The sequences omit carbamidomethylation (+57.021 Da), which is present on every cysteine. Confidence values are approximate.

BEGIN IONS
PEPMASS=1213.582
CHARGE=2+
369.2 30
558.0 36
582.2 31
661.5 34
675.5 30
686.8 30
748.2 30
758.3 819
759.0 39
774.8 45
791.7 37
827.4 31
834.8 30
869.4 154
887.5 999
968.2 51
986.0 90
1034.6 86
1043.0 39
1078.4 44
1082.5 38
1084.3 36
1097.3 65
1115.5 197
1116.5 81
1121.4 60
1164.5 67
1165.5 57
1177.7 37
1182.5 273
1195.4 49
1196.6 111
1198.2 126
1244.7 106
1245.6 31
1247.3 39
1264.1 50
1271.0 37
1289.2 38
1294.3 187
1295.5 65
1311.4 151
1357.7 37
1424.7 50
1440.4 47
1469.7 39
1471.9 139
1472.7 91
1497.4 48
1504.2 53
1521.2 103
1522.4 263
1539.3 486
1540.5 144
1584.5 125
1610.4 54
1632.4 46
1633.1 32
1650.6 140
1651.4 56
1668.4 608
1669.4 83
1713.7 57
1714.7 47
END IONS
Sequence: VYSSYLELNLEEVEPCLSGPK
Match probability: 99%
Calculated monoisotopic mass: 2425.1723 Da
Share of listed intensity explained: 61%
Cleavages seen: 10 of 20
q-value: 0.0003
Labelled peaks: [(758.3, "y7"), (887.5, "y8 +E"), (1115.5, "y10 +EV"), (1244.7, "y11 +E"), (1357.7, "y12 +L"), (1471.9, "y13 +N"), (1584.5, "y14 +L"), (1713.7, "y15 +E"), (1082.5, "y19²⁺"), (1182.5, "b10"), (1311.4, "b11 +E"), (1440.4, "b12 +E"), (1668.4, "b14 +VE"), (869.4, "y8-H2O"), (1097.3, "y10-H2O"), (582.2, "b5-H2O"), (1164.5, "b10-H2O"), (1650.6, "b14-H2O"), (1116.5, "y10+i"), (1245.6, "y11+i"), (1472.7, "y13+i"), (1651.4, "b14-H2O+i"), (1669.4, "b14+i"), (1714.7, "y15+i")]

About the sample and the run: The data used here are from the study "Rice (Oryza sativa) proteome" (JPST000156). The sample material stems from Oryza sativa. Recorded for this sample: material: undifferentiated cultured cells; extract: tryptic digest; fraction: IEF fraction 1. Protease for the digest: trypsin. The experiment used LTQ Orbitrap as its mass spectrometer. Expect fragment mass errors of up to 0.5 m/z.